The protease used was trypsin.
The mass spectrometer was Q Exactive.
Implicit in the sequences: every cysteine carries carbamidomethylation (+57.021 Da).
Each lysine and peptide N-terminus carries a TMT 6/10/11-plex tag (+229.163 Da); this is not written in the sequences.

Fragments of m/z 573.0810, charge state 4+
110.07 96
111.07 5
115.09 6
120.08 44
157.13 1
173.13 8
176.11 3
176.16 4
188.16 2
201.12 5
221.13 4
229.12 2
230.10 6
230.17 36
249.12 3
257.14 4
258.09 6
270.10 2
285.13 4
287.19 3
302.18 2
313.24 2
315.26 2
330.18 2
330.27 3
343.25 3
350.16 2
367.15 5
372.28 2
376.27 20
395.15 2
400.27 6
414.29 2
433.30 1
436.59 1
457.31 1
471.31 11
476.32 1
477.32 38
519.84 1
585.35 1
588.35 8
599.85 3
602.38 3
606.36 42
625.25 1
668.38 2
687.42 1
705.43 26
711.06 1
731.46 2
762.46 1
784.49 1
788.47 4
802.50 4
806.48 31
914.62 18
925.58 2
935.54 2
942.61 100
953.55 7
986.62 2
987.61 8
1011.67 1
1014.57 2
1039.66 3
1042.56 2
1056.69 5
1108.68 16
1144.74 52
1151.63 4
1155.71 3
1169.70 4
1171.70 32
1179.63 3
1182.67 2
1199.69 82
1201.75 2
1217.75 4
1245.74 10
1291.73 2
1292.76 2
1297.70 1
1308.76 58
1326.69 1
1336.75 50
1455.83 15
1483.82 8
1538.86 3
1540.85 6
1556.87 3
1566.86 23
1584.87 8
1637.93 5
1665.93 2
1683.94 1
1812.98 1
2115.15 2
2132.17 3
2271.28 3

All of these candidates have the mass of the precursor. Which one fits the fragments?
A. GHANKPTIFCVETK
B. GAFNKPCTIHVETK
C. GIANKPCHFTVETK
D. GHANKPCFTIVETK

Option C: GIANKPCHFTVETK.

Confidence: 99%
Peaks accounted for: immonium H 110.07, immonium H 13C 111.07, immonium F 120.08, TV-CO internal 173.13, TV internal 201.12, FT-CO internal 221.13, VE internal 229.12, PC-CO internal 230.10, intact tag 230.17, FT internal 249.12, HF-CO internal 257.14, PC internal 258.09, HF internal 285.13, b1 287.19, a2 372.28, y1 376.27, PCH internal 395.15, b2 400.27, b3 471.31, y2 477.32, b4 585.35, y3-H2O 588.35, y3 606.36, y13+++ 668.38, y4-H2O 687.42, y4 705.43, y5-H2O 788.47, y5 806.48, a5 914.62, b5-NH3 925.58, y6-H2O 935.54, b5 942.61, y6 953.55, a6 1011.67, b6 1039.66, a7 1171.70, b7-NH3 1182.67, b7 1199.69, a8 1308.76, b8 1336.75, a9 1455.83, b9 1483.82, a10 1556.87, b10-H2O 1566.86, b10 1584.87, b11-H2O 1665.93, b11 1683.94, b12 1812.98